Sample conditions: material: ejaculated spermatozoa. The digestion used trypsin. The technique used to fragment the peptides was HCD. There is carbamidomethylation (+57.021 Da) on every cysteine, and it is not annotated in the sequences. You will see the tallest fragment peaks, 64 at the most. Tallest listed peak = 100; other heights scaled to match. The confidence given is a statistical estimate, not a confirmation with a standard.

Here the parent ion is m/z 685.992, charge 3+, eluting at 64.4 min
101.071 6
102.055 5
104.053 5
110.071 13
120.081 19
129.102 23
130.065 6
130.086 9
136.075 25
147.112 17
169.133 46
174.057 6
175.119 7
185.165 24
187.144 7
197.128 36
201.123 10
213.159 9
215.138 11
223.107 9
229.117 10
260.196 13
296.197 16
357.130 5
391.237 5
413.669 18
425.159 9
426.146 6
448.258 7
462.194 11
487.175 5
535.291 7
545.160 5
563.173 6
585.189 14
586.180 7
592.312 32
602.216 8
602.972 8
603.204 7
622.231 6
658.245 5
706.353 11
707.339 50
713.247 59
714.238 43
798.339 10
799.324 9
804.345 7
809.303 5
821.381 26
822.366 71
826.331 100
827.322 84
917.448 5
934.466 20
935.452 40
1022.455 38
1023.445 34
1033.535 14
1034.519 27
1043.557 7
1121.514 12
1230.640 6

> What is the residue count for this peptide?
The peptide is 18 residues long.

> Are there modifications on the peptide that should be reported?
Yes, it carries carbamylation on the N-terminus.

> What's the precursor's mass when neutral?
It comes to 2054.954 Da, via (m/z − 1.00728) × 3.

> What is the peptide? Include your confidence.
[Carbamyl]-MNHCQLPVVIDNGSGMIK (0.90)

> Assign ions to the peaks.
b6+ = 827.322; b5+ = 714.238; b8+ = 1023.445; y6+ = 592.312; y8+ = 821.381; y1-H2O+ = 129.102; y9+ = 934.466; y1+ = 147.112; int PVV = 296.197; y10+ = 1033.535; y2+ = 260.196; Imm-H = 110.071; y7+ = 706.353; y1-NH3+ = 130.086; y4+ = 448.258; b4+ = 586.180; y5+ = 535.291; Imm-Q = 101.071; Imm-M = 104.053; y9-NH3+ = 917.448; y3+ = 391.237

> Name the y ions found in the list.
y1, y2, y3, y4, y5, y6, y7, y8, y9 and y10.

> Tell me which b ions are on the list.
b4, b5, b6 and b8.